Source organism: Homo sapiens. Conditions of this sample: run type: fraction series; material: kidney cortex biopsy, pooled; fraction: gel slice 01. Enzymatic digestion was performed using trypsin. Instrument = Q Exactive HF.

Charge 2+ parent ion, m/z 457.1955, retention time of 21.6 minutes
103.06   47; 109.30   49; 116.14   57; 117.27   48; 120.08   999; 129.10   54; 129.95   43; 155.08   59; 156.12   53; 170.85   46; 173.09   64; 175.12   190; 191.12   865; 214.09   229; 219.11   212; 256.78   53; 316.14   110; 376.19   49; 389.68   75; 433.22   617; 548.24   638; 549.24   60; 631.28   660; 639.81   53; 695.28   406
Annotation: y1 +R at 175.12 | y3 +SN at 376.19 | y4 +G at 433.22 | y5 +D at 548.24 | y6 +M(+15.99) at 695.28 | b2 +AF at 219.11 | y6-CH4SO at 631.28 | a2 at 191.12 | Imm-F at 120.08
ID: AFM(+15.99)DGSNR
Confidence: high
Modified residues: oxidation on M3 | Molecular formula: C36H56N12O14S | Theoretical neutral mass: 912.3760 Da | Share of listed intensity explained: 81% | Cleavages seen: 5 of 7 | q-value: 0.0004 | Protein match: Low-density lipoprotein receptor-related protein 2 (LRP2, P98164) | Taxon: Homo sapiens